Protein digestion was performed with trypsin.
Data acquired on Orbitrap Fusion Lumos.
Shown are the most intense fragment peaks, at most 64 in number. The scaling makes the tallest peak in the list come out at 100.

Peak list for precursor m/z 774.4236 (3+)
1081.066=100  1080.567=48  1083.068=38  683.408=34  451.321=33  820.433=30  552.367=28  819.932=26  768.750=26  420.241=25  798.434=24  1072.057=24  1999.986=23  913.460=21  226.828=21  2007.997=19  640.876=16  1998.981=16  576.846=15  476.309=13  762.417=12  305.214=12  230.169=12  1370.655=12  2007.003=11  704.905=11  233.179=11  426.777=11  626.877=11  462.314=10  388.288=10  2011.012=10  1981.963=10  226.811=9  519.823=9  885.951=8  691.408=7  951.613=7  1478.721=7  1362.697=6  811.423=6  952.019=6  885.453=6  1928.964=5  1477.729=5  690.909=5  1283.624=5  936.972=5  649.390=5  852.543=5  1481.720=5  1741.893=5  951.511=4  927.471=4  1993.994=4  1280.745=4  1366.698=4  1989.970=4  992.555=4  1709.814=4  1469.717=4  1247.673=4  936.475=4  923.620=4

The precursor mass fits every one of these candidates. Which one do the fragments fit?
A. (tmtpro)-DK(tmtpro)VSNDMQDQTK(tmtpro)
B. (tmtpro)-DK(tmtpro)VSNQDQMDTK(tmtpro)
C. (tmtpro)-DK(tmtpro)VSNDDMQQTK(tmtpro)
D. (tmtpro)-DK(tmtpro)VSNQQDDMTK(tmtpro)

Pick D, (tmtpro)-DK(tmtpro)VSNQQDDMTK(tmtpro).

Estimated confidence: 99%
Assigned peaks:
451.321 → y1
552.367 → y2
683.408 → y3
798.434 → y4
913.460 → y5
1283.624 → y8
1370.655 → y9
1469.717 → y10
951.511 → y11++
420.241 → b1
852.543 → b2
426.777 → b2++
951.613 → b3
476.309 → b3++
519.823 → b4++
576.846 → b5++
1280.745 → b6
640.876 → b6++
704.905 → b7++
762.417 → b8++
819.932 → b9++
885.453 → b10++
811.423 → b9-NH3++
927.471 → b11-NH3++
923.620 → a3
768.750 → precursor-NH3+++
305.214 → whole tag
820.433 → b9++ isotope
885.951 → b10++ isotope
952.019 → y11++ isotope